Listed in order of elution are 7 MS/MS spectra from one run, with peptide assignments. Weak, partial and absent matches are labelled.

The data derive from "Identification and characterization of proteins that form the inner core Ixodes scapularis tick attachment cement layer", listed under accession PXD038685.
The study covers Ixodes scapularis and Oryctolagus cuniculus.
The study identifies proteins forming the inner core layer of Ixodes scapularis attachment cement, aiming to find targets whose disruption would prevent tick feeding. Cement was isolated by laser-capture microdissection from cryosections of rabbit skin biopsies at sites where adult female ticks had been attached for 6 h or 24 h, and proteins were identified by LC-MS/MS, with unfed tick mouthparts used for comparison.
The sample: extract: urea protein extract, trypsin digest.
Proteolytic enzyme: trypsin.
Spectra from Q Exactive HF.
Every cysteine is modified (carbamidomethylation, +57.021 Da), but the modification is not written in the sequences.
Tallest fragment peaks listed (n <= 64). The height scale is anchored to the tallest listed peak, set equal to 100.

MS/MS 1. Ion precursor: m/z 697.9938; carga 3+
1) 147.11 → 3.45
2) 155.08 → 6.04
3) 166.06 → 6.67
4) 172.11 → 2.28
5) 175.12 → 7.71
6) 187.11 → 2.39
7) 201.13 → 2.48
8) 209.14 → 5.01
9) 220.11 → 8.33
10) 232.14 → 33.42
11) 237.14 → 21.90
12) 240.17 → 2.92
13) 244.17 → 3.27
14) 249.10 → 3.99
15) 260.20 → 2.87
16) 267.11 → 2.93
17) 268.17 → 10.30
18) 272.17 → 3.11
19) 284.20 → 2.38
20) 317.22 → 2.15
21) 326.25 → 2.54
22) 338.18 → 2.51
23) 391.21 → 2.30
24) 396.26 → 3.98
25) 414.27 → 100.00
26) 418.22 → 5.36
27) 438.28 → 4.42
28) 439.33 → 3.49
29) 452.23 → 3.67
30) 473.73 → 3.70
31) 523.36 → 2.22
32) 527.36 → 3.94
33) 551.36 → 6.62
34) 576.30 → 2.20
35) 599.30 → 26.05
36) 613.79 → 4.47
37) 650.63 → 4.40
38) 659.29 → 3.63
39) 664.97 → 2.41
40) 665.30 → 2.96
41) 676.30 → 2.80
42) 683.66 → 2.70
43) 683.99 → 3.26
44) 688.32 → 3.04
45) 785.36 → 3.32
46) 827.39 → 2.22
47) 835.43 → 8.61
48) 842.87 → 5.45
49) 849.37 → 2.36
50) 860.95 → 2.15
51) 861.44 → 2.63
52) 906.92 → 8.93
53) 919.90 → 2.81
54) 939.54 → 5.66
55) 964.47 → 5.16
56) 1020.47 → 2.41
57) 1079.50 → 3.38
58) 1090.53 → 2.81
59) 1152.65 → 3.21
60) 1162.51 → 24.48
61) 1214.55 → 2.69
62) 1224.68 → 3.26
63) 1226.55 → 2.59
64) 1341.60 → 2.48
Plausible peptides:
- VHK(+43.01)DVEDFDEHVFNYR [strong, 85%]
- something else [very weak, 15%]
PTMs: carbamylation on K3
Monoisotopic mass: 2090.9446 Da
Source protein: Putative vitellogenin-1 (A0A4D5RGV6)
Peak annotations: y1+ at 175.12 | a2+ at 209.14 | b2+ at 237.14 | y2+ at 338.18 | b3-NH3+ at 391.21 | y6++ at 418.22 | y3+ at 452.23 | y7-H2O++ at 473.73 | y4+ at 599.30 | y9++ at 613.79 | y15+++ at 664.97 | y12++ at 785.36 | y6+ at 835.43 | y13++ at 842.87 | b7-NH3+ at 849.37 | y14-NH3++ at 919.90 | y7+ at 964.47 | y8+ at 1079.50 | y10+ at 1341.60

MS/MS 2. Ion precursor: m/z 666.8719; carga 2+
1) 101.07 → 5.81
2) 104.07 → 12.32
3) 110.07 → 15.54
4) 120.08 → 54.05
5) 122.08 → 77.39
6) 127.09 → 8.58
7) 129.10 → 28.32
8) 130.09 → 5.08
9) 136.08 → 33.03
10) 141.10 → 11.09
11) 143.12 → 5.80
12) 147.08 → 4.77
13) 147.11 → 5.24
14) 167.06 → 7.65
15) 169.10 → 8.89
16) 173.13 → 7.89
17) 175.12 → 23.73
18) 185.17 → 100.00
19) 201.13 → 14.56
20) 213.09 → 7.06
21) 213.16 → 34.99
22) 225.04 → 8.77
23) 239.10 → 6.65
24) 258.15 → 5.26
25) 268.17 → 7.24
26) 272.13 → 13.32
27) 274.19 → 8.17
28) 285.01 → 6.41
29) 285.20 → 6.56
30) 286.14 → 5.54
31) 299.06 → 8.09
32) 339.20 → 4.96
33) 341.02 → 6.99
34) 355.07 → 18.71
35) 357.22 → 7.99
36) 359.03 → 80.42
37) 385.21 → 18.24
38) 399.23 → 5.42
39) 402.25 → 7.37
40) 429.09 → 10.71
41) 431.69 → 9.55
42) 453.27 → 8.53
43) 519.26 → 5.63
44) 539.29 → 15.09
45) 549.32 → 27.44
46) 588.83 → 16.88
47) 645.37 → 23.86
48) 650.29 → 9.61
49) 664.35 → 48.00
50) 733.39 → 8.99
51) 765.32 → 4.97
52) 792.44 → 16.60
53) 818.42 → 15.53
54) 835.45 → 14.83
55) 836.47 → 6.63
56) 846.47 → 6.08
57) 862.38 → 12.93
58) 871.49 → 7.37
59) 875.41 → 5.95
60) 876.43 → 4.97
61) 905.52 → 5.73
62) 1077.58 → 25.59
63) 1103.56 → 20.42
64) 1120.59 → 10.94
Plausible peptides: unknown

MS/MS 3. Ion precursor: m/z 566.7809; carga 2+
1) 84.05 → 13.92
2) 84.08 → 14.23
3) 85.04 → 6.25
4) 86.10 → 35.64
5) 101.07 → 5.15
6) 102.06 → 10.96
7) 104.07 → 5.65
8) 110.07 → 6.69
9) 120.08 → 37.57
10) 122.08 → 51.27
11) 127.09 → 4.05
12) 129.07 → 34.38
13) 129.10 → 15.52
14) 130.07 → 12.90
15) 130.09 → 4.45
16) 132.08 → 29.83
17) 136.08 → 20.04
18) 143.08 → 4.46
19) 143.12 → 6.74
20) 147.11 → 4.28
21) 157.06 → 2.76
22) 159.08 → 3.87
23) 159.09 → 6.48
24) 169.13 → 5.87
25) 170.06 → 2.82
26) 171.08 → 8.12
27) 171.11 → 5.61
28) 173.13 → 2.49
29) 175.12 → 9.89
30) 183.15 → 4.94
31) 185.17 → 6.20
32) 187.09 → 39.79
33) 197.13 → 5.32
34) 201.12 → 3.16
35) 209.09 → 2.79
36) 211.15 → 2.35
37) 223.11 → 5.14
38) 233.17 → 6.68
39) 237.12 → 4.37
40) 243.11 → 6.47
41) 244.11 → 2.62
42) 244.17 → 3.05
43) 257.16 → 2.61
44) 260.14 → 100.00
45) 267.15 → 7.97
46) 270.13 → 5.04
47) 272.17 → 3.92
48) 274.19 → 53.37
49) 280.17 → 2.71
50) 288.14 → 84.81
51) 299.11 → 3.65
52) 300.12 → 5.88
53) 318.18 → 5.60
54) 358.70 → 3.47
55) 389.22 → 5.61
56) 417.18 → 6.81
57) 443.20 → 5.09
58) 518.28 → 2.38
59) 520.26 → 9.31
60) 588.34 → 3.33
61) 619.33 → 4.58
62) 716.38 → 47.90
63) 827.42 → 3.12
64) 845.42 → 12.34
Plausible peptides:
- TWEPVMDVR [very strong, 99%]
PTMs: none
Monoisotopic mass: 1131.5383 Da
Termini: one end was not made by the enzyme
Peak annotations: immonium E-H2O at 84.05 | immonium E at 102.06 | immonium W at 159.09 | int PV-CO at 169.13 | y1+ at 175.12 | int PV at 197.13 | y2-NH3+ at 257.16 | a2+ at 260.14 | b2-H2O+ at 270.13 | y2+ at 274.19 | b2+ at 288.14 | y6++ at 358.70 | y3+ at 389.22 | b3+ at 417.18 | int PVMD at 443.20 | y4+ at 520.26 | y5+ at 619.33 | y6+ at 716.38 | y7-H2O+ at 827.42 | y7+ at 845.42

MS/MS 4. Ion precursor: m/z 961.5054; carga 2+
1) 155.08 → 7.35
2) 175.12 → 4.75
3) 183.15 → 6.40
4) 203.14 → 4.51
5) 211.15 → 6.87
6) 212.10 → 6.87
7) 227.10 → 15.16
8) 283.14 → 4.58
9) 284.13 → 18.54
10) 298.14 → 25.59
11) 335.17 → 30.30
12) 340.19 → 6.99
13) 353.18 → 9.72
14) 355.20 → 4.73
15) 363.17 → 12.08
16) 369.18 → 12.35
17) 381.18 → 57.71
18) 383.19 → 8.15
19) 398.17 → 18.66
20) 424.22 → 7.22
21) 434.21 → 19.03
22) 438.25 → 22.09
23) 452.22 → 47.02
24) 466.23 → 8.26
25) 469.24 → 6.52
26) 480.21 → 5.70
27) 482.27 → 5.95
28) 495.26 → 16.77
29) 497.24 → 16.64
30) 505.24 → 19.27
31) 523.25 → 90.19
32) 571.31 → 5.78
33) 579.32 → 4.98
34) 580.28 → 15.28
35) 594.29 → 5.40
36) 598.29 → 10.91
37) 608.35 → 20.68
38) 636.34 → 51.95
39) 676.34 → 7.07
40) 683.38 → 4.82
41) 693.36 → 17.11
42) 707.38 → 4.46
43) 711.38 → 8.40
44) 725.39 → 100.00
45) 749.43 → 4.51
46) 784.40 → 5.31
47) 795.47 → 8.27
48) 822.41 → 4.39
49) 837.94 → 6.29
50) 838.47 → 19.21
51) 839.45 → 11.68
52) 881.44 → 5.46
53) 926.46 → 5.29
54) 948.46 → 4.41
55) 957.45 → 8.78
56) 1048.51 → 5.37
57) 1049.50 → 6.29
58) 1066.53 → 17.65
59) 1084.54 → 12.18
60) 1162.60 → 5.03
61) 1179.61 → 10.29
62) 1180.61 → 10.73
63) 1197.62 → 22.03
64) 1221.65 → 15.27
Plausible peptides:
- NPADVTIQSSALPGPEAAIA [very strong, 99%]
PTMs: none
Monoisotopic mass: 1920.9793 Da
Source protein: Cuticular protein, putative (IscW_ISCW017291, B7PA49)
Termini: one end was not made by the enzyme
Peak annotations: y2+ at 203.14 | b2+ at 212.10 | b3+ at 283.14 | int PAD at 284.13 | int PEA at 298.14 | int PEAA at 369.18 | int PGPE at 381.18 | int PADV at 383.19 | b4+ at 398.17 | int PGPEA at 452.22 | a5+ at 469.24 | int PEAAI at 482.27 | b5+ at 497.24 | int PGPEAA at 523.25 | y6+ at 571.31 | b6-H2O+ at 580.28 | b6+ at 598.29 | a7+ at 683.38 | b7-H2O+ at 693.36 | y8-H2O+ at 707.38 | b7+ at 711.38 | y8+ at 725.39 | b8-NH3+ at 822.41 | y9+ at 838.47 | b9+ at 926.46 | b11-H2O+ at 1066.53 | b11+ at 1084.54 | b12-H2O+ at 1179.61 | b12-H2O+ isotope at 1180.61 | b12+ at 1197.62

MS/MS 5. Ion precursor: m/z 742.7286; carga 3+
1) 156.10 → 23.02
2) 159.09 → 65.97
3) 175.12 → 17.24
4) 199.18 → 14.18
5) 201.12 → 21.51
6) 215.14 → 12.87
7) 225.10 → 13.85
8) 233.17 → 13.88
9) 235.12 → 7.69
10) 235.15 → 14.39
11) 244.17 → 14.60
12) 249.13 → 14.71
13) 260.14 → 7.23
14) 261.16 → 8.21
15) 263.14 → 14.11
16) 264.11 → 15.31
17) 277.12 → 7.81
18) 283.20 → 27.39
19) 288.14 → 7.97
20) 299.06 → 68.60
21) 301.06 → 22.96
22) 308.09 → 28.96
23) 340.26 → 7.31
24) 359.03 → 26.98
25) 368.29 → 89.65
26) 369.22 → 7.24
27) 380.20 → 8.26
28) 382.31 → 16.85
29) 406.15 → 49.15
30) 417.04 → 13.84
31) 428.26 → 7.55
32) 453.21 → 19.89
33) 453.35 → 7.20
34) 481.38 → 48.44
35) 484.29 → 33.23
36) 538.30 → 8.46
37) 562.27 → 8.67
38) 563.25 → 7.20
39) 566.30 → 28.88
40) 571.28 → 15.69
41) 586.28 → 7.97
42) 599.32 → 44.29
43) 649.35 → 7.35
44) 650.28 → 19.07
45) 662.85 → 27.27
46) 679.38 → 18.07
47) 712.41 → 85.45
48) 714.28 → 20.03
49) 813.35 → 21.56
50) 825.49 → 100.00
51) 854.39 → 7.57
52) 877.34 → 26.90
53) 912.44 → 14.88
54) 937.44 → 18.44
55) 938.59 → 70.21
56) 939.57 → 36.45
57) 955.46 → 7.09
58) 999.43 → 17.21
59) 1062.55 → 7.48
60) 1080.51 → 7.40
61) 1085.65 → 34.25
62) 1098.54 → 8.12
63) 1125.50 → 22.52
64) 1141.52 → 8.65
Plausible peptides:
- LEHSSK(+43.01)ETWFLLLDSHLK [very weak, 35%]
- something else [moderate, 65%]
Peak annotations: immonium W at 159.09 | a2+ at 215.14 | int LLL at 340.26 | b3+ at 380.20 | int LDSH at 453.21 | y4+ at 484.29 | b9-H2O++ at 562.27 | b9++ at 571.28 | y5+ at 599.32 | y6+ at 712.41 | y7+ at 825.49 | b7+ at 854.39 | b8-H2O+ at 937.44 | y8+ at 938.59 | b8+ at 955.46 | y9+ at 1085.65 | b9+ at 1141.52

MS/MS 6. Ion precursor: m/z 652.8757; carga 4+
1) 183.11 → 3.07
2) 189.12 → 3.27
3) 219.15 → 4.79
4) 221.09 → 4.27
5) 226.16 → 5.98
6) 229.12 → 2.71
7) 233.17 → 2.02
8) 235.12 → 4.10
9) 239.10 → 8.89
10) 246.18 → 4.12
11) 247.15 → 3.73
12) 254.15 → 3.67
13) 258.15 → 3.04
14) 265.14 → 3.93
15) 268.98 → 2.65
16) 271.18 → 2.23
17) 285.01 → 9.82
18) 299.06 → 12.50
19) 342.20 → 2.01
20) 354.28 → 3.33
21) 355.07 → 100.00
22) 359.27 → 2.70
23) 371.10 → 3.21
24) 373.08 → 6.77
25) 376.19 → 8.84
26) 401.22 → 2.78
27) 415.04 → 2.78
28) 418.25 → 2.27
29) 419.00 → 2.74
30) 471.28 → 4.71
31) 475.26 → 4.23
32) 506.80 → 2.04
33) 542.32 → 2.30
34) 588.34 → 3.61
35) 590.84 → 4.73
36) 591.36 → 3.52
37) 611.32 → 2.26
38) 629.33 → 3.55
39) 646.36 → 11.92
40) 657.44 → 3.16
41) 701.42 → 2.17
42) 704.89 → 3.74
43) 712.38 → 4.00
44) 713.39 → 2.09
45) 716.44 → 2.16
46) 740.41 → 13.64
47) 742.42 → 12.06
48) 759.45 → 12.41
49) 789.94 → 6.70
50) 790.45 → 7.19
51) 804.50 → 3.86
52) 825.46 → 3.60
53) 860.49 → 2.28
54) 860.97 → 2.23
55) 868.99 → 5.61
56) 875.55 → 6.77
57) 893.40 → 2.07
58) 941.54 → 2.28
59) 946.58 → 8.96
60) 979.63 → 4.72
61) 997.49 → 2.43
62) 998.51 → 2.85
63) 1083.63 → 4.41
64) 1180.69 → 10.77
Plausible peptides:
- (+43.01)-KVFLDLLSAVANNPHAAFGLQLVK [weak, 50%]
- K(+43.01)VFLDLLSAVANNPHAAFGLQLVK [weak, 40%]
Same sequence; the site is what is uncertain.
Source protein: Putative vitellogenin-2 (A0A4D5RGL4)
Peak annotations for the first candidate: y2+ at 246.18 | b2-NH3+ at 254.15 | int SAV at 258.15 | b2+ at 271.18 | int LDL at 342.20 | y3+ at 359.27 | int FLD at 376.19 | b3-NH3+ at 401.22 | b3+ at 418.25 | b8-H2O++ at 471.28 | int VFLD at 475.26 | b9-H2O++ at 506.80 | y10++ at 542.32 | y11++ at 590.84 | b5-NH3+ at 629.33 | b5+ at 646.36 | y6+ at 657.44 | y13++ at 704.89 | y14++ at 740.41 | b6-NH3+ at 742.42 | b6+ at 759.45 | y15++ at 789.94 | y15++ isotope at 790.45 | y7+ at 804.50 | y16++ at 825.46 | y17++ at 868.99 | y8+ at 875.55 | b8-H2O+ at 941.54 | y9+ at 946.58 | y10+ at 1083.63 | y11+ at 1180.69

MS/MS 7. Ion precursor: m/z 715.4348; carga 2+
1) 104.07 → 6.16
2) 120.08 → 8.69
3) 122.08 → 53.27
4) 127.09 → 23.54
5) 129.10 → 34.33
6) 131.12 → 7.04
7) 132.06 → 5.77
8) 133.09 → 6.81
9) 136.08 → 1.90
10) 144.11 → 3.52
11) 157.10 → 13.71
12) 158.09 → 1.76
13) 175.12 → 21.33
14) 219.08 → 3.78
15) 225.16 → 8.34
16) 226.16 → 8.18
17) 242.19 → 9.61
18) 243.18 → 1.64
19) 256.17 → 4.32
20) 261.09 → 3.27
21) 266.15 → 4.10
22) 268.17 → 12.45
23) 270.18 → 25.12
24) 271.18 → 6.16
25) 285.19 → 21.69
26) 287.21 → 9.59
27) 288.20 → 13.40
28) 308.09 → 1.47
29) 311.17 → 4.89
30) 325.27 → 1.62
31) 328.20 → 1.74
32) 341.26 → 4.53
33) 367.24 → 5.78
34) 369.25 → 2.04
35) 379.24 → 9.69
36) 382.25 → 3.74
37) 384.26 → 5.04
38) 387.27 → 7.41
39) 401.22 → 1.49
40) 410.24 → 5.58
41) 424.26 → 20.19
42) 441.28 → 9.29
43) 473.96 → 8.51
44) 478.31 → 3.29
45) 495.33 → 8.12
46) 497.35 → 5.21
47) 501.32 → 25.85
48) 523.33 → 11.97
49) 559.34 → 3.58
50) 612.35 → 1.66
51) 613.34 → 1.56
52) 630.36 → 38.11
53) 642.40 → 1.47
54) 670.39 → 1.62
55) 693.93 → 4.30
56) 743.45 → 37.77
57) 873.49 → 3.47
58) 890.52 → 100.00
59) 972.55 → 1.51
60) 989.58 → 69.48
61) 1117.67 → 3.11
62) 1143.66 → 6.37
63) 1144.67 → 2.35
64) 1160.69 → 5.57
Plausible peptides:
- VGIVVFGNDKLIR [weak, 50%]
- something else [weak, 50%]
Peak annotations: immonium F at 120.08 | a2+ at 129.10 | b2+ at 157.10 | y1-NH3+ at 158.09 | y1+ at 175.12 | a3+ at 242.19 | b3+ at 270.18 | y2-NH3+ at 271.18 | y2+ at 288.20 | a4+ at 341.26 | b4+ at 369.25 | y3-NH3+ at 384.26 | y10-NH3+ at 1143.66 | y10+ at 1160.69